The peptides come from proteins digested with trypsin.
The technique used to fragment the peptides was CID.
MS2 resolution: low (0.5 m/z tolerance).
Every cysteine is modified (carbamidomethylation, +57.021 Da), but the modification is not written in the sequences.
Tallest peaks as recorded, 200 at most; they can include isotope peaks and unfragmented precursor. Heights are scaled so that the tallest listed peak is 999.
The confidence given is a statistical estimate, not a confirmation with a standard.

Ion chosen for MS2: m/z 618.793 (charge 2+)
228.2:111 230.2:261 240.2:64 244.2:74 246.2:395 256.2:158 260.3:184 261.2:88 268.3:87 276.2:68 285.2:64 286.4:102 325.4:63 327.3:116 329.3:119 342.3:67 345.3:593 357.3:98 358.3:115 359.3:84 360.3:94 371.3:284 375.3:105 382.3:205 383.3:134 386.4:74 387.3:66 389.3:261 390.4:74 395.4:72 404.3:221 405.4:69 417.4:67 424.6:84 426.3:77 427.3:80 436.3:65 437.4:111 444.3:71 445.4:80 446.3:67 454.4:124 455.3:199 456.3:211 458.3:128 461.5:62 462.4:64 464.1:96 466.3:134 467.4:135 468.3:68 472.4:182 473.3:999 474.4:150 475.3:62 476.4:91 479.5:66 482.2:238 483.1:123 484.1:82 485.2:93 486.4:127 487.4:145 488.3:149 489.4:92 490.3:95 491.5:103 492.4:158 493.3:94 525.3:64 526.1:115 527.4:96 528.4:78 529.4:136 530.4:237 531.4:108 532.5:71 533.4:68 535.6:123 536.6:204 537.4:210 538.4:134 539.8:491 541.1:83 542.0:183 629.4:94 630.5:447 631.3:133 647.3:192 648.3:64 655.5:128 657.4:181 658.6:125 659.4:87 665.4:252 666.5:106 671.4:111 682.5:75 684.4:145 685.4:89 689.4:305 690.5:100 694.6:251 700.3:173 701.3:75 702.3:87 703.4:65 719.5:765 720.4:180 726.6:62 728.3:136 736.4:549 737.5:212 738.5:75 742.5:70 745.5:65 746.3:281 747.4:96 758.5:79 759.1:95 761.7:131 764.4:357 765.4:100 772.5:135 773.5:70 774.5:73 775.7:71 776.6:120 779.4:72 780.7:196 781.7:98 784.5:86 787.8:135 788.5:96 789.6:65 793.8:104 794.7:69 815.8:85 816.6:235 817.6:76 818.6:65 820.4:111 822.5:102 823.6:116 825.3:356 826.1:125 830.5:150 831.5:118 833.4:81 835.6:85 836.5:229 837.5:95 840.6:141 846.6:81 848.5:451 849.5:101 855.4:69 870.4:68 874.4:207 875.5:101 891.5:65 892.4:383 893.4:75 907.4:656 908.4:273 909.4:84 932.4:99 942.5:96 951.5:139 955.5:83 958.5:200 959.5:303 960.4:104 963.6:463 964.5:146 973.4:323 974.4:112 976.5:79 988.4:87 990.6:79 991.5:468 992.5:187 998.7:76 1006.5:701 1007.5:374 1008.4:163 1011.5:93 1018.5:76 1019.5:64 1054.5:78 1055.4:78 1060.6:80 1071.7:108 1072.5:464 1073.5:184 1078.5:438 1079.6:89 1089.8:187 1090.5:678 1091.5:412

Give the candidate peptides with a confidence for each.
GTDDEM(+15.99)VQVVK
Match probability: 99%

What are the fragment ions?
[(473.3, "y4+"), (719.5, "y6+"), (1090.5, "b10+"), (345.3, "y3+"), (539.8, "y9++"), (991.5, "b9+"), (1072.5, "b10-H2O+"), (963.6, "y8+"), (848.5, "y7+"), (1078.5, "y9+"), (1091.5, "b10+ isotope"), (246.2, "y2+ or a3+"), (892.4, "b8+"), (764.4, "b7+"), (746.3, "b7-H2O+"), (389.3, "b4+"), (665.4, "b6+"), (874.4, "b8-H2O+"), (455.3, "y4-H2O+"), (647.3, "b6-H2O+"), (992.5, "b9+ isotope"), (1073.5, "b10-H2O+ isotope"), (720.4, "y6+ isotope"), (256.2, "b3-H2O+"), (474.4, "y4+ isotope"), (964.5, "y8+ isotope"), (327.3, "y3-H2O+"), (228.2, "y2-H2O+"), (666.5, "b6+ isotope"), (875.5, "b8-H2O+ isotope"), (849.5, "y7+ isotope"), (765.4, "b7+ isotope"), (747.4, "b7-H2O+ isotope"), (1079.6, "y9+ isotope"), (1060.6, "y9-H2O+"), (893.4, "b8+ isotope"), (390.4, "b4+ isotope"), (648.3, "b6-H2O+ isotope")]

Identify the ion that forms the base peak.
Peak m/z 473.3 -> y4+: the last 4 residues (QVVK), charge 1+.

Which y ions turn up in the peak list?
y3, y4, y6, y7, y8 and y9.

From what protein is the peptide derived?
Putative amidase (Bd2708, Q6MJR1, Bdellovibrio bacteriovorus), residues 285 to 295.

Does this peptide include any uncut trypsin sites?
No missed cleavages.